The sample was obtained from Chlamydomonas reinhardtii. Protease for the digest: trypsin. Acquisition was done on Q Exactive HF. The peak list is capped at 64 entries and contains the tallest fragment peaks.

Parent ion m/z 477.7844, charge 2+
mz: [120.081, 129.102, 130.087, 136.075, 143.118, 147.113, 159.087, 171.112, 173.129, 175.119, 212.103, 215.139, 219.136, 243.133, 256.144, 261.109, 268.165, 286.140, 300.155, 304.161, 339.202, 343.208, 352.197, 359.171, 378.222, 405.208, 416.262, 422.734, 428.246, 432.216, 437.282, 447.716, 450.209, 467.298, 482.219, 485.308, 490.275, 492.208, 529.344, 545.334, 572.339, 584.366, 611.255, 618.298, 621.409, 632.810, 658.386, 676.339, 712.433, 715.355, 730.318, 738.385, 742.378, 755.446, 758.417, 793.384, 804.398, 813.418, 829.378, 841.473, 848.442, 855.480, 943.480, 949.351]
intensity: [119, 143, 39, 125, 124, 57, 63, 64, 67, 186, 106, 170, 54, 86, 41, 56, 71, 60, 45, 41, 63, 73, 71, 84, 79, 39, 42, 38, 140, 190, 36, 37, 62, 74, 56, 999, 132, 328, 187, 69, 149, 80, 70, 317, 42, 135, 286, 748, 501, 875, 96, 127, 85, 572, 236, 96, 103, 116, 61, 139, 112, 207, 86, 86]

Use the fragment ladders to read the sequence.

For precursor m/z 477.7844 and charge 2+: neutral mass 953.554 Da.

From a start of water plus a proton (19.018), the y ions read from the C-terminal end:
y1 147.113: +128.095 = K
y 485.308: +338.195 = a gap that this step does not resolve
y 584.366: +99.058 = V
y 712.433: +128.067 = a gap, perhaps Q, or A + G
y 841.473: +129.040 = E
Mass difference, last y ion to MH+: 113.09 = L/I

b ladder (N-terminus first), start = proton (1.007):
b2 243.133: +242.126 = a gap, perhaps E + L/I, or K + N
b3 300.155: +57.022 = G

b 300.155 plus y 584.366 differs from the neutral mass plus two protons by 71.05 = A

Result: LEGAV{338.195}K, incomplete where a mass is shown. Each L may be isoleucine.

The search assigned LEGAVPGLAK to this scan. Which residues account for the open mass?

PGLA weighs 338.195, for the gap of 338.195.
Its calculated mass is 953.555 Da, and the precursor gives 953.554.

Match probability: 0.99
Identified fragments:
129.102  y1-H2O
130.087  y1-NH3
147.113  y1
215.139  a2
243.133  b2
268.165  AVP internal
300.155  b3
339.202  PGLA internal
485.308  y5
584.366  y6
712.433  y8
841.473  y9